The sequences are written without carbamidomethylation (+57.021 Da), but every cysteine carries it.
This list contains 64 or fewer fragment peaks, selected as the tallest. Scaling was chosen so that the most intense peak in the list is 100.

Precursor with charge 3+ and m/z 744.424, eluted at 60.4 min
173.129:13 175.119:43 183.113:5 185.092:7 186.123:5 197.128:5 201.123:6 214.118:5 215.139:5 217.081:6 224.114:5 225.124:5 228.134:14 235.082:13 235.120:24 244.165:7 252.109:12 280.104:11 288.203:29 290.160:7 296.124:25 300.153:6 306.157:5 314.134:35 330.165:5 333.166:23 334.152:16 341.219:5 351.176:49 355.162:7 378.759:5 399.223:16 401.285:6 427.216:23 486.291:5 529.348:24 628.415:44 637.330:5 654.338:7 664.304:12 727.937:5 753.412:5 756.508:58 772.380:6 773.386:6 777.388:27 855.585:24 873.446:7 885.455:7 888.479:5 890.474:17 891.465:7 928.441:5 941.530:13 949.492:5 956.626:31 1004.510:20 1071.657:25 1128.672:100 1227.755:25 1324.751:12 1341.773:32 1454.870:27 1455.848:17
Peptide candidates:
* VNHPSEILNVGDTVKVQIIR (99%)
Formula: C98H167N29O30 | Calculated monoisotopic mass: 2230.2434 Da | Bonds covered: 16 of 19 | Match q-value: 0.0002 | Neutral mass: 2230.250 Da
Peak annotations:
internal TV-CO: 173.129
y1: 175.119
internal TV-H2O: 183.113
internal PS: 185.092
a2: 186.123
internal TV: 201.123
b2: 214.118
internal SE: 217.081
internal NH-CO: 224.114
internal LN: 228.134
internal HP: 235.120
internal NH: 252.109
y2: 288.203
internal PSE-H2O: 296.124
internal PSE: 314.134
internal SEI: 330.165
b3-H2O: 333.166
b3-NH3: 334.152
internal ILN: 341.219
b3: 351.176
y6++: 378.759
y3: 401.285
internal PSEI: 427.216
y4: 529.348
y5: 628.415
b6: 664.304
y13++: 727.937
y6: 756.508
b7: 777.388
y7: 855.585
b8-NH3: 873.446
b8: 890.474
y8: 956.626
b9: 1004.510
y9: 1071.657
y10: 1128.672
y11: 1227.755
y12-NH3: 1324.751
y12: 1341.773
y13: 1454.870

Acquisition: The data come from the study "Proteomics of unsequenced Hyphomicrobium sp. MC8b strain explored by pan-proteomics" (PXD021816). Sample: Hyphomicrobium sp. MC8b. The sample: strain: MC8b; material: cells; medium: mineral minimal medium; time: exponential phase; genome: PRJEB40967. The proteins had been digested by trypsin. The peptides were measured on Q Exactive HF.